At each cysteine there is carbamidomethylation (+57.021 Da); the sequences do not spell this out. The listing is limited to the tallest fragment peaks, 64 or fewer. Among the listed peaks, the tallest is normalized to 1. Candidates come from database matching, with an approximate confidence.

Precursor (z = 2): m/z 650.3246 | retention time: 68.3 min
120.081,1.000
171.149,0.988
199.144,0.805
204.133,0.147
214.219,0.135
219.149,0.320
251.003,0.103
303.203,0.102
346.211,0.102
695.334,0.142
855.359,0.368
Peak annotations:
204.133,y2
303.203,y3
695.334,y7
855.359,y8
199.144,b2
346.211,b3
171.149,a2
120.081,imm. F
Putative peptide: VVFVCGYGDVGK
Certainty: almost certain, 99%
Alternatives: n/a
Mass error: +1.3 ppm | Intensity explained: 87% | Backbone bonds with an ion: 6 of 11 | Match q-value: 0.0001

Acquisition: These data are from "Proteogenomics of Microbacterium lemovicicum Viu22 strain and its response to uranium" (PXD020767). Organism(s): Microbacterium sp. LEw-1055. The protease here was trypsin. Instrument = Q Exactive HF.